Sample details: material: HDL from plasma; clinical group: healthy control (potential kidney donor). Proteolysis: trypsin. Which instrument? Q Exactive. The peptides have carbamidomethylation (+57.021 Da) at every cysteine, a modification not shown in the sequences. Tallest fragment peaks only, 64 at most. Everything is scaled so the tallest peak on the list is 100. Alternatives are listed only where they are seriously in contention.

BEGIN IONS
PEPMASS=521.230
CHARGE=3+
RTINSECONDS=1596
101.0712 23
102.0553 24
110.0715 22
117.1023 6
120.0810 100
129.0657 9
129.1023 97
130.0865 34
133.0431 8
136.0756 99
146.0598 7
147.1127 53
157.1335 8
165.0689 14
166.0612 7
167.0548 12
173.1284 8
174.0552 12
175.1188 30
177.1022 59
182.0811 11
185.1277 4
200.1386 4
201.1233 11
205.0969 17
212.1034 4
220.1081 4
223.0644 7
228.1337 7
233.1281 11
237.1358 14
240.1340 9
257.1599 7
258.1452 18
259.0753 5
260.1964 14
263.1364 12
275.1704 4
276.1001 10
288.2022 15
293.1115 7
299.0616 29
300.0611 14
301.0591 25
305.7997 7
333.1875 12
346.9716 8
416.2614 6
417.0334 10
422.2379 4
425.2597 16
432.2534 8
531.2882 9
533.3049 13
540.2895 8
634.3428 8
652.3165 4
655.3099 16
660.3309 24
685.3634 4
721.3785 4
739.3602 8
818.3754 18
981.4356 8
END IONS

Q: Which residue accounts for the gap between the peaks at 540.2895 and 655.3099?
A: gap=115.0204; residue=aspartate (D); residue mass=115.0269

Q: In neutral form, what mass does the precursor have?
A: First m/z − 1.00728, then × 3: 1560.668 Da.

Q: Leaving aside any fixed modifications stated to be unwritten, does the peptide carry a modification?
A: Yes, the following: oxidation on M3.

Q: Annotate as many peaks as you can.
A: 175.1188 -> y1 +R; 288.2022 -> y2 +L; 425.2597 -> y3 +H; 540.2895 -> y4 +D; 655.3099 -> y5 +D; 818.3754 -> y6 +Y; 981.4356 -> y7 +Y; 205.0969 -> b2 +GF; 177.1022 -> a2; 101.0712 -> Q immonium; 110.0715 -> H immonium; 120.0810 -> F immonium; 136.0756 -> Y immonium

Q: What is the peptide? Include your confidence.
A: GFM(+15.99)QTYYDDHLR
Probability correct: 99%

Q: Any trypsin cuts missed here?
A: Count: 0.

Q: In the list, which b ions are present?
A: b2.